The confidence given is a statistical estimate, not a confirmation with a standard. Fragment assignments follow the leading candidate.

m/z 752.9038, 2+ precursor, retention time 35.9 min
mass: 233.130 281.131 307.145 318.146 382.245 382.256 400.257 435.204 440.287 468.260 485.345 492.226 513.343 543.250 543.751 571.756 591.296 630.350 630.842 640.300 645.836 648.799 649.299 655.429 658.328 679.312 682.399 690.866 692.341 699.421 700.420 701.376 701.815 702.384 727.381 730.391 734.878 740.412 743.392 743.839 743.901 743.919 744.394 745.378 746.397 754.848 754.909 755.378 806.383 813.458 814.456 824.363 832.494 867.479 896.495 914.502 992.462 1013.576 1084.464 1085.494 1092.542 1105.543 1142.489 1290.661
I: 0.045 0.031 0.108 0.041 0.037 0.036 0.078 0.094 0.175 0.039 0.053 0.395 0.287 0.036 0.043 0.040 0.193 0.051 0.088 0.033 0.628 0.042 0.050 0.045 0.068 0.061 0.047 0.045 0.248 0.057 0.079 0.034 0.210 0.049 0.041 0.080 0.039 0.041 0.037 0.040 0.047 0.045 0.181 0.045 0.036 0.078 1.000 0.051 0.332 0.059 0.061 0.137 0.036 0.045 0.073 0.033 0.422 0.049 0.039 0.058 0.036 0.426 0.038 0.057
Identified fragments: -
First choice: unassigned

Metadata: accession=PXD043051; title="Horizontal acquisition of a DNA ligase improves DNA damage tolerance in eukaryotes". The sample was obtained from Adineta vaga. Proteins were digested with trypsin. Note that the instrument was timsTOF Pro.